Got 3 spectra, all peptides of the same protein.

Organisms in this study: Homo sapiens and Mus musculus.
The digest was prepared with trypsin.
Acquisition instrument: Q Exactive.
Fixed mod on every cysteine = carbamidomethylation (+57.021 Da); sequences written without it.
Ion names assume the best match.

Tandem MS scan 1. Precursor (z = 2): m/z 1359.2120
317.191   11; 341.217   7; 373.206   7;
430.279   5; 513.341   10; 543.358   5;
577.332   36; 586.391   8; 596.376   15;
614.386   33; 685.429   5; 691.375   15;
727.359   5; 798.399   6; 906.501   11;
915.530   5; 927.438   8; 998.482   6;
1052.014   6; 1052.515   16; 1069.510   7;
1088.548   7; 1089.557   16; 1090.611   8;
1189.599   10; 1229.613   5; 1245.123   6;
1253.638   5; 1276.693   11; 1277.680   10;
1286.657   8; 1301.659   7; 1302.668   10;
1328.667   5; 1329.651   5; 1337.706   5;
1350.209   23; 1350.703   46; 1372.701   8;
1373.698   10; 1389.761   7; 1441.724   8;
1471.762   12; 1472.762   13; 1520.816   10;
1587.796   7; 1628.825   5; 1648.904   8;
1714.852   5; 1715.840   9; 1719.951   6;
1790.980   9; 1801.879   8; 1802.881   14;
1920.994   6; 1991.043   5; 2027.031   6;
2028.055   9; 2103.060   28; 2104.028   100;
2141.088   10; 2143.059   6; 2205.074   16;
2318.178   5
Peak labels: 577.33 -> y5; 691.38 -> y6 +N; 906.50 -> y8 +SK; 1090.61 -> y10 +AL; 1276.69 -> y12 +GE; 1389.76 -> y13 +L; 1520.82 -> y14 +M; 1648.90 -> y15 +K; 1719.95 -> y16 +A; 1790.98 -> y17 +A; 1991.04 -> y19 +AE; 1302.67 -> y25++; 341.22 -> b3 +IVQ; 727.36 -> b7; 798.40 -> b8 +A; 927.44 -> b9 +E; 998.48 -> b10 +A; 1069.51 -> b11 +A; 1328.67 -> b13 +KM; 1441.72 -> b14 +L; 2027.03 -> b20; 2141.09 -> b21 +N; 1229.61 -> b24++ +PGY; 2103.06 -> y20-NH3; 1350.21 -> precursor-H2O++; 1350.70 -> precursor-NH3++
First choice: IVQAEGEAEAAKMLGEALSKNPGYIK
Conf.: near certain

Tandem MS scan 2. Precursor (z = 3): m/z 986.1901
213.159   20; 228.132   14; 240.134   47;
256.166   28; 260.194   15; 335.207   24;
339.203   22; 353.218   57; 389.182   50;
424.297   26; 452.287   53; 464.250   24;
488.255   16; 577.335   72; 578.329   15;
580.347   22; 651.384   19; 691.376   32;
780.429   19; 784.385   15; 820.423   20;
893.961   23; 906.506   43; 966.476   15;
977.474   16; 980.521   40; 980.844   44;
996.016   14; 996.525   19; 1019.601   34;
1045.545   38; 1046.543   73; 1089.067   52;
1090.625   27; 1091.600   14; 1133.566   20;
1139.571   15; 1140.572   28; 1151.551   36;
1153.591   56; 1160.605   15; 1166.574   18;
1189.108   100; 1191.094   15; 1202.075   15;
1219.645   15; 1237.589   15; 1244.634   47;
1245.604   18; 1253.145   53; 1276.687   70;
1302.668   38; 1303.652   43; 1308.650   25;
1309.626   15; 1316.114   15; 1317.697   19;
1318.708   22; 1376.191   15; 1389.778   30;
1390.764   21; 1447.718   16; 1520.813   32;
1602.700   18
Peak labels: 260.19 -> y2 +IK; 577.34 -> y5 +PGY; 691.38 -> y6 +N; 906.51 -> y8 +SK; 1019.60 -> y9 +L; 1090.63 -> y10 +A; 1219.65 -> y11 +E; 1276.69 -> y12 +G; 1389.78 -> y13 +L; 1520.81 -> y14 +M; 996.02 -> y19++; 1089.07 -> y21++ +GE; 1153.59 -> y22++ +E; 1189.11 -> y23++ +A; 1253.15 -> y24++ +Q; 1302.67 -> y25++ +V; 240.13 -> b2 +[-17.0265]-QK; 353.22 -> b3 +I; 452.29 -> b4 +V; 580.35 -> b5 +Q; 651.38 -> b6 +A; 780.43 -> b7 +E; 966.48 -> b9 +GE; 1166.57 -> b11 +AE; 1237.59 -> b12 +A; 1308.65 -> b13 +A; 784.39 -> b15++ +KM; 1244.63 -> y24-NH3++; 335.21 -> b3-H2O; 820.42 -> b8-NH3; 980.52 -> precursor-NH3+++; 213.16 -> int. IV; 228.13 -> int. VQ; 996.53 -> y19++ iso1
First choice: [-17.0265]-QKIVQAEGEAEAAKMLGEALSKNPGYIK
Conf.: near certain

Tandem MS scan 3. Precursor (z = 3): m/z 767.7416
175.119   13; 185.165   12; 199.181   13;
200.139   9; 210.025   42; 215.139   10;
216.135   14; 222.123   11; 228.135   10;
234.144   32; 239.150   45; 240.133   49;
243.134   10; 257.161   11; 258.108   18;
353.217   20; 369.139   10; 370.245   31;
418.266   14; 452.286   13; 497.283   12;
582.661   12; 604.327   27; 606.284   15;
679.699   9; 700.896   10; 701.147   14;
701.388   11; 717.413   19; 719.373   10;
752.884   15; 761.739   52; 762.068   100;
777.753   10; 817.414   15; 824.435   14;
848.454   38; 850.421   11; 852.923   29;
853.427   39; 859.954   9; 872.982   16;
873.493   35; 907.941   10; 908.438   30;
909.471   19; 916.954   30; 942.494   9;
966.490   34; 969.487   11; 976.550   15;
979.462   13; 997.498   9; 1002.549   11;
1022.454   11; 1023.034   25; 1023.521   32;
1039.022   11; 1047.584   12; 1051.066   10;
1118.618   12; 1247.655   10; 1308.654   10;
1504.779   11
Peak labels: 234.14 -> y2 +SK; 418.27 -> y4 +AL; 604.33 -> y6 +GE; 717.41 -> y7 +L; 848.45 -> y8 +M; 976.55 -> y9 +K; 1047.58 -> y10 +A; 1118.62 -> y11 +A; 1247.66 -> y12 +E; 1504.78 -> y15 +GEA; 752.88 -> y15++; 817.41 -> y16++ +E; 852.92 -> y17++ +A; 916.95 -> y18++ +Q; 966.49 -> y19++ +V; 1023.03 -> y20++ +I; 257.16 -> b2 +QK; 370.25 -> b3 +I; 216.14 -> y2-H2O; 907.94 -> y18-H2O++; 908.44 -> y18-NH3++; 239.15 -> b2-H2O; 240.13 -> b2-NH3; 353.22 -> b3-NH3; 452.29 -> b4-NH3; 1308.65 -> b13-NH3; 969.49 -> b19-NH3++; 761.74 -> precursor-H2O+++; 762.07 -> precursor-NH3+++; 200.14 -> int. AK; 228.14 -> int. VQ; 258.11 -> int. AEG; 853.43 -> y17++ iso1
First choice: QKIVQAEGEAEAAKMLGEALSK
Conf.: near certain

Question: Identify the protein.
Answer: Prohibitin-2 (PHB2, Q99623, Homo sapiens).

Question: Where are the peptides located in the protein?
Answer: QKIVQAEGEAEAAKMLGEALSK (223-244), QKIVQAEGEAEAAKMLGEALSKNPGYIK (223-250), IVQAEGEAEAAKMLGEALSKNPGYIK (225-250).

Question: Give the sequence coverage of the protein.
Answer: Coverage = 28/299 residues = 9%.